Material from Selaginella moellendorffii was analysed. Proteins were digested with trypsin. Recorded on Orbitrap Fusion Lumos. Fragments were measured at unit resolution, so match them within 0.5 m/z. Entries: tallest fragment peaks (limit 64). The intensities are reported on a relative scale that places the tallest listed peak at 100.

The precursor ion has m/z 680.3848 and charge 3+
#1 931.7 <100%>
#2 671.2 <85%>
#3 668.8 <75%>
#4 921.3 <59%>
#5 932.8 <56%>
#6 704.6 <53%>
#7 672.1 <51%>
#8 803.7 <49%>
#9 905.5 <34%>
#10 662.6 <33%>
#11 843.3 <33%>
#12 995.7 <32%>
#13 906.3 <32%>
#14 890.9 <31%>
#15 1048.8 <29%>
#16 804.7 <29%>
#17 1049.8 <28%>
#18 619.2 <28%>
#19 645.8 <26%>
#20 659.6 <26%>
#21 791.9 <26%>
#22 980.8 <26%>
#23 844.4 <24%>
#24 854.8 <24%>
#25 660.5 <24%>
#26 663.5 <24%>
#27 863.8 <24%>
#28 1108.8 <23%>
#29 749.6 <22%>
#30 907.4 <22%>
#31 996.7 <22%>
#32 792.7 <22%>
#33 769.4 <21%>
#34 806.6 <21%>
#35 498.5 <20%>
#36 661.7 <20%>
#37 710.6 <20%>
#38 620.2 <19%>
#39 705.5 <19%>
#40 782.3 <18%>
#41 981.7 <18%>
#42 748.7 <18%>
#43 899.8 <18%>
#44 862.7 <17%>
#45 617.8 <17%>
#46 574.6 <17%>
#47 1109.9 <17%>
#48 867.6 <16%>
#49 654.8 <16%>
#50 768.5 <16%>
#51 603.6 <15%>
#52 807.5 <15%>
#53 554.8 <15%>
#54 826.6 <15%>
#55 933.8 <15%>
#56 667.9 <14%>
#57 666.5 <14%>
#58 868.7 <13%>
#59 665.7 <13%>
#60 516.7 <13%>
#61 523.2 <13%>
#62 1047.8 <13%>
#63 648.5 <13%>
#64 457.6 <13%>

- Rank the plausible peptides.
  LLKPGADDNAIQVTTLELK (0.99)

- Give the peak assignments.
  498.5 = b10(2+) | 523.2 = y9(2+) | 603.6 = y5 | 619.2 = b12(2+) | 668.8 = b13(2+) | 704.6 = y6 | 705.5 = y6 M+1 | 803.7 = y7 | 804.7 = y7 M+1 | 843.3 = y16(2+) | 890.9 = b17(2+) | 931.7 = y8 | 932.8 = y8 M+1 | 995.7 = b10 | 996.7 = b10 M+1 | 1108.8 = b11 | 1109.9 = b11 M+1

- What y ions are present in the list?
  y5, y6, y7, y8, y9 and y16.

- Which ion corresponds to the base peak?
  m/z 931.7 represents y8, namely the last 8 residues (QVTTLELK), charge 1+.

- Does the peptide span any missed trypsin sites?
  None were missed.

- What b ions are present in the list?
  b10, b11, b12, b13 and b17.